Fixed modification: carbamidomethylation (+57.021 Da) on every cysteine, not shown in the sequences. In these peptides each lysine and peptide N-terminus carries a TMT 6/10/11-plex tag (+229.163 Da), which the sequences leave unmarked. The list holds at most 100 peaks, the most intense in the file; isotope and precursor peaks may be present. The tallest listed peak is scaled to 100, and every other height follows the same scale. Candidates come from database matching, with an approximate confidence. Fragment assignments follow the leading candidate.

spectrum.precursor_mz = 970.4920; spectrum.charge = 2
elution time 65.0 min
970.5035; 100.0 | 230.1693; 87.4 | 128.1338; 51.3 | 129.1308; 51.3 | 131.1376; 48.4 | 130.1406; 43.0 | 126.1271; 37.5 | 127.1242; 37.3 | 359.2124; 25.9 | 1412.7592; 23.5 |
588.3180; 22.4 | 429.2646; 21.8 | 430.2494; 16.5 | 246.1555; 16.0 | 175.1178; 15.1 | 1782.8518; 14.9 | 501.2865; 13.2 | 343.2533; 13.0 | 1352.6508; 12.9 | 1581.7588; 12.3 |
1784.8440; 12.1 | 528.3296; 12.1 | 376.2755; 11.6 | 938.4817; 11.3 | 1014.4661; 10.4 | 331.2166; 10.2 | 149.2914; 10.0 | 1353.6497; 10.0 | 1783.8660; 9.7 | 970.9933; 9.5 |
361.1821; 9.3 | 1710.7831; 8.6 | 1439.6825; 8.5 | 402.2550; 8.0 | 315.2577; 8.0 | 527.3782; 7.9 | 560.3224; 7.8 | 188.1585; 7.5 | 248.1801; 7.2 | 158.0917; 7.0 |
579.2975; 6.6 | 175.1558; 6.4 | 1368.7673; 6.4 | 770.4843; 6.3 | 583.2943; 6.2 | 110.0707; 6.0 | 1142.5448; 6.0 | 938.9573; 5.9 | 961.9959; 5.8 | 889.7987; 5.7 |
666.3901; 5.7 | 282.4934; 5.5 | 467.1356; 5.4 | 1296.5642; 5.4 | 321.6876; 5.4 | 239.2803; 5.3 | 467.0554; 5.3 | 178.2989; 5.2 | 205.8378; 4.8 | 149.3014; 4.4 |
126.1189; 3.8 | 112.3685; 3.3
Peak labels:
175.1178 y1 +R
1014.4661 y10
1352.6508 y13 +PLQ
1439.6825 y14 +S
1581.7588 y16 +AA
359.2124 b1 +E
430.2494 b2 +A
501.2865 b3 +A
588.3180 b4 +S
158.0917 y1-NH3
331.2166 a1
402.2550 a2
560.3224 a4
230.1693 tag ion
126.1189 tag reporter
126.1271 tag reporter
127.1242 tag reporter
128.1338 tag reporter
129.1308 tag reporter
130.1406 tag reporter
131.1376 tag reporter
1353.6497 y13 isotope
Proposed sequence: EAASPLQAMSSYTAAGR (high)
Formula: C79[13C]4H135N22[15N]O28S
Precursor mass error: +1.1 ppm
Share of listed intensity explained: 56%
Backbone bonds with an ion: 6 of 16
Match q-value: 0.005
Source protein: Neurolysin, mitochondrial (Nln, Q91YP2)
Protein positions: 29-45
Measured neutral mass: 1938.969 Da

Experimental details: The study's record names Homo sapiens and Mus musculus. Experimental condition: method: TMT isobaric labelling, high pH reversed-phase fractionation, nanoLC-MS/MS DDA; fraction: fraction 11. The proteins underwent trypsin digestion. Fragmentation type: HCD.